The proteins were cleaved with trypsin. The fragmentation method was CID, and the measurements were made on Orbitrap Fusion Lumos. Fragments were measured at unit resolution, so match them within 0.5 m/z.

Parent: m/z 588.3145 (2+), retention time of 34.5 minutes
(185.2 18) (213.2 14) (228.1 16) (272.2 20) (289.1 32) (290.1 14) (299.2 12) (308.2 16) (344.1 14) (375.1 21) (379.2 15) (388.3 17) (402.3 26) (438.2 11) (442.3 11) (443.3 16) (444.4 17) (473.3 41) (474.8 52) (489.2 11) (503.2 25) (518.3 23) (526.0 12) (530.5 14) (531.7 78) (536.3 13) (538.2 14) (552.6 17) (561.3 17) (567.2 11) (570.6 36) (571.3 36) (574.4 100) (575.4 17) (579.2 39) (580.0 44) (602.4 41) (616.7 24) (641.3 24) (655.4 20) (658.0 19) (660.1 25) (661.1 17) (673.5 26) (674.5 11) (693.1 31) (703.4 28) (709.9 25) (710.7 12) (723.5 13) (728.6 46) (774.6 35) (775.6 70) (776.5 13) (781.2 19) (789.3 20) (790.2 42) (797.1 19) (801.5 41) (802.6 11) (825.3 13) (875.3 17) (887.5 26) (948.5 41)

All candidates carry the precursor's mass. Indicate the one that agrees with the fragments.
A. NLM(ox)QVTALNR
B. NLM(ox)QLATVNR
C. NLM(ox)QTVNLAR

Best fit: A
The b and y ions that match come to 16 for A, 13 for B and 10 for C.

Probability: 0.99
Peaks accounted for: 289.1 y2 | 402.3 y3 | 473.3 y4 | 574.4 y5 | 673.5 y6 | 801.5 y7 | 948.5 y8 | 474.8 y8++ | 531.7 y9++ | 228.1 b2 | 375.1 b3 | 503.2 b4 | 602.4 b5 | 703.4 b6 | 774.6 b7 | 887.5 b8 | 272.2 y2-NH3 | 579.2 precursor-H2O++ | 575.4 y5 isotope | 674.5 y6 isotope | 802.6 y7 isotope